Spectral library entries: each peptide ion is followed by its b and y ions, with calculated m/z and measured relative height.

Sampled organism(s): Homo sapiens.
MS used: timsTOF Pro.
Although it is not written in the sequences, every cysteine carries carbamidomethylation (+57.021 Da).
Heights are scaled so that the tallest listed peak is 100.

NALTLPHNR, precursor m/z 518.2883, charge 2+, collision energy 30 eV
<peaks>
m=289.162 h=50 y2
m=299.171 h=41 b3
m=400.219 h=41 b4
m=426.221 h=41 y3
m=523.274 h=53 y4
m=636.358 h=19 y5
m=737.405 h=100 y6
m=850.489 h=18 y7
</peaks>

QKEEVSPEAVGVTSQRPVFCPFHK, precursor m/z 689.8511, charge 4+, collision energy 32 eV
<peaks>
m=284.172 h=36 y2
m=386.203 h=43 b3
m=418.200 h=25 y6(2+)
m=431.240 h=36 y3
m=464.225 h=46 b8(2+)
m=467.734 h=9 y7(2+)
m=499.743 h=58 b9(2+)
m=515.246 h=41 b4
m=528.293 h=51 y4
m=549.277 h=26 b10(2+)
m=594.311 h=38 y9(2+)
m=614.314 h=31 b5
m=658.340 h=35 y10(2+)
m=688.324 h=26 y5
m=701.346 h=26 b6
m=701.856 h=41 y11(2+)
m=721.362 h=15 b14(2+)
m=752.380 h=79 y12(2+)
m=801.914 h=41 y13(2+)
m=830.425 h=100 y14(2+)
m=835.392 h=14 y6
m=879.959 h=10 y15(2+)
m=915.478 h=71 y16(2+)
m=927.442 h=29 b8
m=998.479 h=43 b9
m=1031.513 h=27 y8
m=1154.569 h=17 b11
</peaks>

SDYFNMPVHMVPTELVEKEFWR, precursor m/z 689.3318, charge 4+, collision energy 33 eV
<peaks>
m=383.206 h=57 y5(2+)
m=508.267 h=26 y3
m=553.803 h=43 y8(2+)
m=618.325 h=50 y9(2+)
m=637.309 h=28 y4
m=717.375 h=5 y11(2+)
m=765.404 h=42 y5
m=824.860 h=46 b14(2+)
m=894.447 h=46 y6
m=950.493 h=25 y15(2+)
m=993.515 h=100 y7
m=999.019 h=65 y16(2+)
m=1121.561 h=37 y18(2+)
m=1235.642 h=22 y9
m=1336.690 h=14 y10
</peaks>